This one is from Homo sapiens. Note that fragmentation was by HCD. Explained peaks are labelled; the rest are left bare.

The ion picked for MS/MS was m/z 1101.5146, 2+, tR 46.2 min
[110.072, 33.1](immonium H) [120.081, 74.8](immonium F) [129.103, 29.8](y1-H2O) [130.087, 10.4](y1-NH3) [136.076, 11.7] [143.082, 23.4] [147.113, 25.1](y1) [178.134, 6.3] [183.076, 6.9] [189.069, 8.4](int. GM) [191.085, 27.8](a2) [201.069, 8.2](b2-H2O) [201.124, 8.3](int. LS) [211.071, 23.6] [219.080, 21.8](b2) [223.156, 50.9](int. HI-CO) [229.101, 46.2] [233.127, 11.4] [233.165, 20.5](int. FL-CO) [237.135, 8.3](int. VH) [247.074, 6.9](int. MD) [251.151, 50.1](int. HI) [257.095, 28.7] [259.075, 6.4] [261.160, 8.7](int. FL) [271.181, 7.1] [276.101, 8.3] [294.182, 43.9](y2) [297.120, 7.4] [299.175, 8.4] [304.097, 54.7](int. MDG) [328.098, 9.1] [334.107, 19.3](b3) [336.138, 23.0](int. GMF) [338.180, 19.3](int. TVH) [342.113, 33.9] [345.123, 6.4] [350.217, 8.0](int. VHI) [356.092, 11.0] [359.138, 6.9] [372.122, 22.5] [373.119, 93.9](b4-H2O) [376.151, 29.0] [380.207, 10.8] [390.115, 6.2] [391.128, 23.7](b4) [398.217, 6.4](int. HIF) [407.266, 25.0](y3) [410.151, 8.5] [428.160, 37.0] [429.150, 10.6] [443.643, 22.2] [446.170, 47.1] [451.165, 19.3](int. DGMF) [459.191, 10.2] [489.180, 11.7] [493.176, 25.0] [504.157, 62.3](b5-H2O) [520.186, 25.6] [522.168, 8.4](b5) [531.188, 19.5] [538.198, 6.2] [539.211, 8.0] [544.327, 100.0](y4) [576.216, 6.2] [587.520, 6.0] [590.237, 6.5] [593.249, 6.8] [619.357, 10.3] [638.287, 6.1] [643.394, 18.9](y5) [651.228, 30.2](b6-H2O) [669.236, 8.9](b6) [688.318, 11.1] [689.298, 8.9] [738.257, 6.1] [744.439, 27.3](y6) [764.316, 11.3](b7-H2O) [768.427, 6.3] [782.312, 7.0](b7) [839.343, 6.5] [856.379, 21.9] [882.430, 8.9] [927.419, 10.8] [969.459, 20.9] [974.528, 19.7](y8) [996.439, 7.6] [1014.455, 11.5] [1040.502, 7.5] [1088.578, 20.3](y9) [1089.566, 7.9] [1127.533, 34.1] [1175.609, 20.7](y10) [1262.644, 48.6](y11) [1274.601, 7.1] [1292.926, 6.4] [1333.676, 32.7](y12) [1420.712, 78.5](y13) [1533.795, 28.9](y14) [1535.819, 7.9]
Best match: SMDGMFLSASSNTETVHIFK (almost certain, 99%)
PTMs: none
Share of listed intensity explained: 61%
Cleavages seen: 17 of 19
Protein match: WD repeat domain phosphoinositide-interacting protein 2 (WIPI2, Q9Y4P8)
Taxon: Homo sapiens
Measured neutral mass: 2201.015 Da
Residues whose order the peaks leave open: S1-M2, T13-E14